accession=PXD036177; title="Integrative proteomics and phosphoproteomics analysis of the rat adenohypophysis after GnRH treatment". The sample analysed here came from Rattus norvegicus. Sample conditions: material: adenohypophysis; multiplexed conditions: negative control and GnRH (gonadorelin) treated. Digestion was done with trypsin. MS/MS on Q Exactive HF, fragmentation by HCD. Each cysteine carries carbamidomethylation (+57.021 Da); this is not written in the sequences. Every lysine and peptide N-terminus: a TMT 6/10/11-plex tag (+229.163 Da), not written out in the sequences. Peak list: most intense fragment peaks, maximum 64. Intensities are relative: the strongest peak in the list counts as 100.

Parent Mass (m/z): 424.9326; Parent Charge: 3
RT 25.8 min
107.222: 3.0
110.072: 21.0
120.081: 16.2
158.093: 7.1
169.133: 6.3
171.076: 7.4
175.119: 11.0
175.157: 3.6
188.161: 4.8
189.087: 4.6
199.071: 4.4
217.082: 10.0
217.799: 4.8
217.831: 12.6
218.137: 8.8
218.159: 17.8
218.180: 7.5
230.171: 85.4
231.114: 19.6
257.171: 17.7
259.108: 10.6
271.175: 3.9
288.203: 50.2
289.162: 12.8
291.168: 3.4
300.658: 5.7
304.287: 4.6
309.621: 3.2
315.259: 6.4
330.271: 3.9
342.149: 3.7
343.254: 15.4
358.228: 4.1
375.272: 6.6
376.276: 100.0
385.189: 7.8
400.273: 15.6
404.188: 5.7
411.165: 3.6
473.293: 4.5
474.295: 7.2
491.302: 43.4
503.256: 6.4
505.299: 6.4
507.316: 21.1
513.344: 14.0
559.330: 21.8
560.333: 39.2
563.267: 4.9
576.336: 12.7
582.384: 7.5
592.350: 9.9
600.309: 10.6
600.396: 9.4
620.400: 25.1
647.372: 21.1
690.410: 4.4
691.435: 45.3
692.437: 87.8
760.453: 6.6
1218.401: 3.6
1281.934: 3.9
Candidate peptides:
- QFAAIHK: 0.99
Formula: C54[13C]8H99N13[15N]2O13
Calculated monoisotopic mass: 1271.7756 Da
Precursor error: +0.3 ppm
Observed mass: 1271.776 Da
Order not shown by the fragments: none
Interpreted peaks: 376.28 [y1+]; 257.17 [y2++]; 358.23 [b1+]; 505.30 [b2+]; 576.34 [b3+]; 647.37 [b4+]; 760.45 [b5+]; 110.07 [immonium H]; 120.08 [immonium F]; 230.17 [cleaved tag]